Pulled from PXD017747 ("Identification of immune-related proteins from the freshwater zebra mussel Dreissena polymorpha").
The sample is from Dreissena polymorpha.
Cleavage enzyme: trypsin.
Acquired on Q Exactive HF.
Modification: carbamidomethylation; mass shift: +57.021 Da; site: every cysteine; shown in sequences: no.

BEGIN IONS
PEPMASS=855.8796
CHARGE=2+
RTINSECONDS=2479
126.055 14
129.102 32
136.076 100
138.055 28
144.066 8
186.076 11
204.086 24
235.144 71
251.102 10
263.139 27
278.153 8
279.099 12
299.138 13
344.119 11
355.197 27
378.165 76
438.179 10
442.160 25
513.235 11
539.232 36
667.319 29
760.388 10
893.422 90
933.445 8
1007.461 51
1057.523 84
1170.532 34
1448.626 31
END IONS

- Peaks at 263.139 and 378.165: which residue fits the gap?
  Taking the difference yields 115.026, in agreement with aspartate (D), residue mass 115.027.

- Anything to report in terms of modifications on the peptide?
  No, none to report.

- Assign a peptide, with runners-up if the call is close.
  VYDYYNPEKTCMK (0.99)

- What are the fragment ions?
  129.102  y1-H2O
136.076  imm Y
235.144  a2
251.102  int. YD-CO
263.139  b2
278.153  y2
279.099  int. YD
355.197  int. PEK
378.165  b3
438.179  y3
442.160  int. YDY
539.232  y4
667.319  y5
893.422  y7
1007.461  y8
1170.532  y9
1448.626  y11

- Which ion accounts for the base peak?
  The identity of the m/z 136.076 peak is imm Y: the immonium ion of tyrosine.

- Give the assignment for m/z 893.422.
  The peak at m/z 893.422 comes from y7, that is, the last 7 residues (PEKTCMK), charge 1+.